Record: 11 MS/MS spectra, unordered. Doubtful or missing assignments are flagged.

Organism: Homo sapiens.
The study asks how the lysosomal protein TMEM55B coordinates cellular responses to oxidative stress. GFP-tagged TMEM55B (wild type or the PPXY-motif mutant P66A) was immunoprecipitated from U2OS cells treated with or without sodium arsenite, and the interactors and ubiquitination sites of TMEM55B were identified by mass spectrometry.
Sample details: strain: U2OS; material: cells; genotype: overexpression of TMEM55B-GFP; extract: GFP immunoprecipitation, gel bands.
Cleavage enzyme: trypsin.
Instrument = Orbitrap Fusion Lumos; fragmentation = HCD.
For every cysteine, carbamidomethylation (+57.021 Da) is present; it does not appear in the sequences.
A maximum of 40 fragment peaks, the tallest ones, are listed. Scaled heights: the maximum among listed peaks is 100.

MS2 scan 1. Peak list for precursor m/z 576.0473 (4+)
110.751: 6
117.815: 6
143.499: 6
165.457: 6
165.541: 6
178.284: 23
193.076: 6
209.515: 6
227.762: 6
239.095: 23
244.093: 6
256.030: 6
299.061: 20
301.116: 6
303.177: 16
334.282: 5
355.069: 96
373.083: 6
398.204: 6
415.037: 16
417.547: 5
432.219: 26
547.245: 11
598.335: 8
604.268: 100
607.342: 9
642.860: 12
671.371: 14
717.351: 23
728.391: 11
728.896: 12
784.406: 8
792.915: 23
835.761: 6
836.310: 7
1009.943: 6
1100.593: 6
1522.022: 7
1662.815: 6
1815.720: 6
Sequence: AKESLK(gg)ELSLAGNELGDEGAR
Posterior probability: 80%
Lower-ranked matches: AK(gg)ESLKELSLAGNELGDEGAR [15%]
Marked peaks (first sequence): y6 = 604.27, y4 = 432.22, y7 = 717.35, b14²⁺ = 792.92, y3 = 303.18, b12²⁺ = 671.37, b11²⁺ = 642.86, b13²⁺ 13C = 728.90, y5 = 547.25, b13²⁺ = 728.39, b10²⁺ = 607.34, b10-H2O²⁺ = 598.34, b14-NH3²⁺ = 784.41, b9 = 1100.59, internal NE = 244.09, internal GNE = 301.12, b4-H2O = 398.20

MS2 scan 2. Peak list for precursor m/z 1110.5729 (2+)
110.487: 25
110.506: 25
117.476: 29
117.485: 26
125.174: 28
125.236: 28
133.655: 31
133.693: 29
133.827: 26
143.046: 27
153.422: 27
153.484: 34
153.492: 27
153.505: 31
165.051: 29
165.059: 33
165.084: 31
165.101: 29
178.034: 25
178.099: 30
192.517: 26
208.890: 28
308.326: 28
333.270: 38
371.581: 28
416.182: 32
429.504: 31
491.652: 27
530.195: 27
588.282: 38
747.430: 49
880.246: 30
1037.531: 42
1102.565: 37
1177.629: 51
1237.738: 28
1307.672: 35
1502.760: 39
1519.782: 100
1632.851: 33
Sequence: VCQSLINVEGK(gg)MHQHVVK
Posterior probability: 90%
Marked peaks: y12 = 1519.78, y9 = 1177.63, y6 = 747.43, b17²⁺ = 1037.53, y12-NH3 = 1502.76, b5 = 588.28, y13 = 1632.85

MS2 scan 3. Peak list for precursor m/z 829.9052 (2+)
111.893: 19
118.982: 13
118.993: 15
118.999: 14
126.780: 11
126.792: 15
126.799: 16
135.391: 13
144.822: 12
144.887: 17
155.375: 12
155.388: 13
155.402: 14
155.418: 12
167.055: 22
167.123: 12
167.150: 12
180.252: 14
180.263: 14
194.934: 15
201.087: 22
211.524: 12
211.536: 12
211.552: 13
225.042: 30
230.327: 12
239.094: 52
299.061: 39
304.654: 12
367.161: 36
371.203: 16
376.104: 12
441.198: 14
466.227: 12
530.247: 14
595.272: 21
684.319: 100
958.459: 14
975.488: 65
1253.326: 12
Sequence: K(gg)QSLFQEPGPDVEA
Posterior probability: 60%
Marked peaks: y7 = 684.32, b7 = 975.49, internal PGPD = 367.16, y2-H2O = 201.09, internal PGPDVE = 595.27, b2 = 371.20, b7-NH3 = 958.46, internal PDVE = 441.20, y5 = 530.25, internal PGPDV = 466.23

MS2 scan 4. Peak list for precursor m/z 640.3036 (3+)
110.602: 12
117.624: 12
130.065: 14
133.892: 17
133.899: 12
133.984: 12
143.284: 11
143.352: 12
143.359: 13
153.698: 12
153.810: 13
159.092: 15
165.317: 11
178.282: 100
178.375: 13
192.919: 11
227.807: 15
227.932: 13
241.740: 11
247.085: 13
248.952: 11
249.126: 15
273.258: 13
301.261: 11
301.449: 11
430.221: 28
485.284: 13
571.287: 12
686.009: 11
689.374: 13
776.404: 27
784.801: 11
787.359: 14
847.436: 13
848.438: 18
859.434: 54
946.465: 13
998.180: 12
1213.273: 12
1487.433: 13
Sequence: K(gg)QEAESWSPDACLGVK
Posterior probability: 90%
Marked peaks: y8 = 859.43, y8²⁺ = 430.22, immonium W = 159.09, b6 = 787.36, y9 = 946.47, b4 = 571.29

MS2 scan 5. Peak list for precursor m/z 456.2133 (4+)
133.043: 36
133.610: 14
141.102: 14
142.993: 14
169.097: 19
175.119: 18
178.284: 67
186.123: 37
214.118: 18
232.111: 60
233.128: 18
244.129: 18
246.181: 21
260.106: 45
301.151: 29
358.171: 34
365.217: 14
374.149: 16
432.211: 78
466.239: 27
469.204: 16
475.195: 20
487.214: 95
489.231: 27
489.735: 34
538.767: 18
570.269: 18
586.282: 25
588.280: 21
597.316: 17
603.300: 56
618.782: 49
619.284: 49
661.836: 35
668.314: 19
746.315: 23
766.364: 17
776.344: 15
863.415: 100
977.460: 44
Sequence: K(gg)DEVCVNPYHYQR
Posterior probability: 99%
Marked peaks: y6 = 863.42, b3 = 487.21, y6²⁺ = 432.21, internal VC-CO = 232.11, y4 = 603.30, y9²⁺ 13C = 619.28, y9²⁺ = 618.78, internal VC = 260.11, y7 = 977.46, internal VN-CO = 186.12, immonium C(cam) = 133.04, b2 = 358.17, y3 = 466.24, y7²⁺ = 489.23, b4 = 586.28, b5 = 746.32, y10²⁺ = 668.31, y1 = 175.12, y8²⁺ = 538.77, internal VN = 214.12, y5 = 766.36, b3-H2O = 469.20, internal CVN = 374.15

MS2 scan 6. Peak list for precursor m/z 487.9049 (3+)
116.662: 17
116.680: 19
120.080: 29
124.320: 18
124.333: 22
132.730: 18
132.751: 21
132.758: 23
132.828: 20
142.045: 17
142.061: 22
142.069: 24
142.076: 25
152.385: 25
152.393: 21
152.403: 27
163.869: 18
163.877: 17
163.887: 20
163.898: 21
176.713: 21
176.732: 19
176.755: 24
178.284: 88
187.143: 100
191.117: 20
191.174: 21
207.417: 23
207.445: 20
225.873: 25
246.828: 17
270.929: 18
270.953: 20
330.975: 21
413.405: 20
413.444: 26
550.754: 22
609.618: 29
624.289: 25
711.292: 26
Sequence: TIFFKDDGNYK(gg)
Posterior probability: 50%
Lower-ranked matches: TIFFK(gg)DDGNYK [10%]
Marked peaks (first sequence): a2 = 187.14, immonium F = 120.08, y9²⁺ = 624.29, y8²⁺ = 550.75

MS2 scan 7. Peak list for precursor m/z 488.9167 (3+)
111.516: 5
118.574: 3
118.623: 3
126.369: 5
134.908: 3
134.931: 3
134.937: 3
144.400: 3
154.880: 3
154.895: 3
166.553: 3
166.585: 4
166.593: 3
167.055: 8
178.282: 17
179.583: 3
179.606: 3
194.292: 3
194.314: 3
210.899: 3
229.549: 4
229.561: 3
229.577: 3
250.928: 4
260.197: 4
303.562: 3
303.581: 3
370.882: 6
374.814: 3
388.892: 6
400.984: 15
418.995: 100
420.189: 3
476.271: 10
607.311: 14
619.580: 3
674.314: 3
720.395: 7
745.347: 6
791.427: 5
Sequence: SSEK(gg)QALMSELK
Posterior probability: 90%
Marked peaks: y5 = 607.31, y4 = 476.27, y6 = 720.40, b6 = 745.35, y7 = 791.43, y2 = 260.20, b5 = 674.31

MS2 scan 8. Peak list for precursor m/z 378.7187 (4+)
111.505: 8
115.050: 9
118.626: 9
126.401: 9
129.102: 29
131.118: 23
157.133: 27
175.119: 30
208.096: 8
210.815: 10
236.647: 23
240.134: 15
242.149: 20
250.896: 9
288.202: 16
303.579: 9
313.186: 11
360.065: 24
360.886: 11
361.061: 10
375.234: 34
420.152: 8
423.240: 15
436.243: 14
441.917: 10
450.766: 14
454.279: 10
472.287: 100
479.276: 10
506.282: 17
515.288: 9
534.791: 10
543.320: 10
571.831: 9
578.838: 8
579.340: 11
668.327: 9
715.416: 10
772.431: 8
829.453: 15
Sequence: LQALEKDK(gg)PSLR
Posterior probability: 80%
Lower-ranked matches: LQALEK(gg)DKPSLR [20%]
Marked peaks (first sequence): y4 = 472.29, y3 = 375.23, y1 = 175.12, y4²⁺ = 236.65, b2 = 242.15, y2 = 288.20, y6 = 829.45, b3 = 313.19, y7²⁺ = 479.28, y4-H2O = 454.28, y8-H2O²⁺ = 534.79

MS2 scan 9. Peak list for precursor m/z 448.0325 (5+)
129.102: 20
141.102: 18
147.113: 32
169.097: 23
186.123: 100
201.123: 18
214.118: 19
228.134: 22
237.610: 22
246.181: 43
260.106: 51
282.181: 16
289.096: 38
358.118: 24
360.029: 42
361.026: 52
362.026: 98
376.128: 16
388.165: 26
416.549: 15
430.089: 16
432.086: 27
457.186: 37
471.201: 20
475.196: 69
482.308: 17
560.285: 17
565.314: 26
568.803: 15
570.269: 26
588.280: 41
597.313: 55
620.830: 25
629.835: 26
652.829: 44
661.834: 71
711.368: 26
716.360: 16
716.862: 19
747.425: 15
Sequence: VCQSLINVEGK(gg)M(ox)HQHVVK
Posterior probability: 99%
Marked peaks: internal NV-CO = 186.12, y10²⁺ = 661.83, b4 = 475.20, y9²⁺ = 597.31, b2 = 260.11, y10-H2O²⁺ = 652.83, y2 = 246.18, b5 = 588.28, internal CQ = 289.10, b4-H2O = 457.19, y1 = 147.11, b3 = 388.17, b5-H2O = 570.27, y10-CH4SO²⁺ = 629.84, y9-CH4SO²⁺ = 565.31, y11²⁺ = 711.37, internal CQS-H2O = 358.12, internal IN = 228.13, y1-H2O = 129.10, internal NV = 214.12, internal SL = 201.12, y8-NH3²⁺ = 560.29, y4 = 482.31, internal CQS = 376.13, y6 = 747.43, y8²⁺ = 568.80

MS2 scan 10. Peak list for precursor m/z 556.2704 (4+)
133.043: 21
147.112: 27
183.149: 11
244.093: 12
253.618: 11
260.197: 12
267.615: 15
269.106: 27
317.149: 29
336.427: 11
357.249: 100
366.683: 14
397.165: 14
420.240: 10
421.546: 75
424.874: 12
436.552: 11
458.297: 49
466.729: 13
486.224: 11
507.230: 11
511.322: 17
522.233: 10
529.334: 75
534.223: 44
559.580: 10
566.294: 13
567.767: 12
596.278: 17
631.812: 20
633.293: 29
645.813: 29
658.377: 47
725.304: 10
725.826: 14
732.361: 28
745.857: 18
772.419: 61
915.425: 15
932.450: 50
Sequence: MHQHVVK(gg)CGVCNEATPIK
Posterior probability: 99%
Marked peaks: y3 = 357.25, y5 = 529.33, y7 = 772.42, y8 = 932.45, y4 = 458.30, y6 = 658.38, b4 = 534.22, b5 = 633.29, b10²⁺ = 645.81, b5²⁺ = 317.15, b6 = 732.36, b2 = 269.11, y1 = 147.11, immonium C(cam) = 133.04, y12²⁺ = 745.86, b9²⁺ = 596.28, y5-H2O = 511.32, y8-NH3 = 915.43, b4²⁺ = 267.62, b11²⁺ = 725.83, b6²⁺ = 366.68, b3 = 397.17, y8²⁺ = 466.73, b8²⁺ = 567.77, internal NE = 244.09, y2 = 260.20, b12³⁺ = 522.23

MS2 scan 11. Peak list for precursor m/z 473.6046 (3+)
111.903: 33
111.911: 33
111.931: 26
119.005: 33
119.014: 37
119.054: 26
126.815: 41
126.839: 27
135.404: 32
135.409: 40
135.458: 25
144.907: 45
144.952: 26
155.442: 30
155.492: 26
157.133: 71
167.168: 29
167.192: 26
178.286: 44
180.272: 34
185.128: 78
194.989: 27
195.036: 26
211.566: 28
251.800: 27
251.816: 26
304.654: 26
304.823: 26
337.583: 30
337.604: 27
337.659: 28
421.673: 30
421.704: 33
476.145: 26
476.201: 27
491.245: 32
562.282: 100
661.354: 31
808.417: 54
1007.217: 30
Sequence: LALAK(gg)FVAQESK
Posterior probability: 90%
Marked peaks: y5 = 562.28, b2 = 185.13, a2 = 157.13, y7 = 808.42, y4 = 491.25, y6 = 661.35